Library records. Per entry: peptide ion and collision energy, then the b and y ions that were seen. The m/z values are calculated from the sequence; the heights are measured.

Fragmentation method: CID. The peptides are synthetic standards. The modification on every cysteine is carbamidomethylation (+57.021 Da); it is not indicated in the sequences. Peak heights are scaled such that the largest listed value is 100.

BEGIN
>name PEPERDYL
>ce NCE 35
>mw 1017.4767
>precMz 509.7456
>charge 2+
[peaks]
• 227.103;30 "b2"
• 295.165;3 "y2"
• 362.667;2 "b6 2+"
• 396.698;15 "y6 2+"
• 444.198;15 "b7 2+"
• 453.198;4 "b4"
• 566.293;1 "y4"
• 724.326;3 "b6"
• 792.389;100 "y6"
• 887.389;2 "b7"
• 921.431;2 "y7"
END

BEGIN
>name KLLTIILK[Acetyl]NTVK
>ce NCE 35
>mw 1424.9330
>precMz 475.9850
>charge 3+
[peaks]
• 147.113;8 "y1"
• 246.181;6 "y2"
• 285.205;1 "b5 2+"
• 316.192;9 "y5 2+"
• 341.747;31 "b6 2+"
• 347.229;3 "y3"
• 355.270;3 "b3"
• 372.734;63 "y6 2+"
• 398.289;33 "b7 2+"
• 429.276;58 "y7 2+"
• 456.318;10 "b4"
• 461.272;38 "y4"
• 483.342;4 "b8 2+"
• 485.818;1 "y8 2+"
• 536.342;3 "y9 2+"
• 540.363;3 "b9 2+"
• 569.402;94 "b5"
• 590.887;17 "b10 2+"
• 592.884;1 "y10 2+"
• 631.377;100 "y5"
• 640.421;38 "b11 2+"
• 649.426;4 "y11 2+"
• 682.486;68 "b6"
• 744.461;76 "y6"
• 795.570;5 "b7"
• 857.545;6 "y7"
END

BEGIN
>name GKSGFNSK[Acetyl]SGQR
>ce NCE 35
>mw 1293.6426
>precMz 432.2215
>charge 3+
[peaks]
• 175.119;3 "y1"
• 186.124;11 "b2"
• 224.119;5 "y4 2+"
• 273.156;4 "b3"
• 303.178;4 "y2"
• 309.172;10 "y5 2+"
• 330.177;4 "b4"
• 339.664;4 "b7 2+"
• 352.688;15 "y6 2+"
• 360.199;30 "y3"
• 409.709;7 "y7 2+"
• 424.717;41 "b8 2+"
• 447.231;100 "y4"
• 468.233;11 "b9 2+"
• 477.246;4 "b5"
• 483.244;6 "y8 2+"
• 496.743;2 "b10 2+"
• 511.754;2 "y9 2+"
• 555.270;21 "y10 2+"
• 560.773;3 "b11 2+"
• 591.289;8 "b6"
• 617.337;9 "y5"
• 678.321;5 "b7"
• 704.369;3 "y6"
• 848.426;2 "b8"
END

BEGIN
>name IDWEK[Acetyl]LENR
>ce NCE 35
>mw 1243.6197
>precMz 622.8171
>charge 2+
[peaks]
• 229.118;4 "b2"
• 289.162;21 "y2"
• 415.198;11 "b3"
• 415.722;2 "y6 2+"
• 418.204;32 "y3"
• 508.762;100 "y7 2+"
• 531.289;36 "y4"
• 535.761;2 "b8 2+"
• 544.240;14 "b4"
• 566.275;10 "y8 2+"
• 701.394;38 "y5"
• 714.346;20 "b5"
• 827.430;21 "b6"
• 830.437;23 "y6"
• 956.472;19 "b7"
• 1016.516;15 "y7"
• 1070.515;7 "b8"
• 1131.543;5 "y8"
END

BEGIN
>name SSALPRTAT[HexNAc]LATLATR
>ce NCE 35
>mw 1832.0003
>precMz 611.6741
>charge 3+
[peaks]
• 175.071;2 "b2"
• 246.108;13 "b3"
• 276.167;15 "y2"
• 281.171;2 "y5 2+"
• 316.690;4 "y6 2+"
• 347.204;60 "y3"
• 357.201;12 "b7 2+"
• 359.193;26 "b4"
• 373.232;2 "y7 2+"
• 392.719;1 "b8 2+"
• 456.245;3 "b5"
• 460.288;36 "y4"
• 525.295;1 "y8 2+"
• 544.783;20 "b9 2+"
• 561.336;70 "y5"
• 601.325;15 "b10 2+"
• 632.373;63 "y6"
• 636.843;18 "b11 2+"
• 687.367;21 "b12 2+"
• 689.388;11 "y11 2+"
• 713.394;5 "b7"
• 737.915;100 "y12 2+"
• 743.909;16 "b13 2+"
• 745.457;18 "y7"
• 779.428;16 "b14 2+"
• 784.431;3 "b8"
• 794.457;46 "y13 2+"
• 829.975;65 "y14 2+"
• 873.491;4 "y15 2+"
• 1201.642;2 "b10"
END

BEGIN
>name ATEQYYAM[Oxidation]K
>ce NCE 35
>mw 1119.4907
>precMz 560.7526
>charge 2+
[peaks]
• 173.092;4 "b2"
• 294.148;12 "y2"
• 302.135;5 "b3"
• 346.160;1 "y5 2+"
• 365.185;41 "y3"
• 410.189;2 "y6 2+"
• 430.193;14 "b4"
• 474.710;30 "y7 2+"
• 525.234;21 "y8 2+"
• 528.249;100 "y4"
• 593.257;23 "b5"
• 691.312;81 "y5"
• 756.320;17 "b6"
• 819.371;57 "y6"
• 827.357;7 "b7"
• 948.413;47 "y7"
• 974.392;15 "b8"
END

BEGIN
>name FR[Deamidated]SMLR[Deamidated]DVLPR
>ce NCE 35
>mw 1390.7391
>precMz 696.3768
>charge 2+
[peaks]
• 272.172;100 "y2"
• 305.161;17 "b2"
• 385.256;51 "y3"
• 392.193;7 "b3"
• 484.324;10 "y4"
• 523.233;3 "b4"
• 544.300;1 "y9 2+"
• 560.795;3 "b9 2+"
• 599.351;32 "y5"
• 622.843;3 "y10 2+"
• 636.317;7 "b5"
• 756.436;18 "y6"
• 793.403;6 "b6"
• 869.520;15 "y7"
• 908.429;5 "b7"
• 1000.561;13 "y8"
• 1007.498;25 "b8"
• 1087.593;79 "y9"
• 1120.582;78 "b9"
• 1217.635;5 "b10"
END

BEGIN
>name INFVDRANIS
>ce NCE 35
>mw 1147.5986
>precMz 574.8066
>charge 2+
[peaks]
• 219.134;5 "y2"
• 228.134;13 "b2"
• 333.177;1 "y3"
• 375.203;11 "b3"
• 408.722;2 "b7 2+"
• 461.243;2 "y8 2+"
• 465.743;38 "b8 2+"
• 474.271;4 "b4"
• 518.265;2 "y9 2+"
• 522.285;100 "b9 2+"
• 560.315;3 "y5"
• 589.298;2 "b5"
• 675.342;17 "y6"
• 745.399;5 "b6"
• 774.410;19 "y7"
• 816.436;9 "b7"
• 921.479;28 "y8"
• 930.479;36 "b8"
• 1035.522;3 "y9"
• 1043.563;1 "b9"
END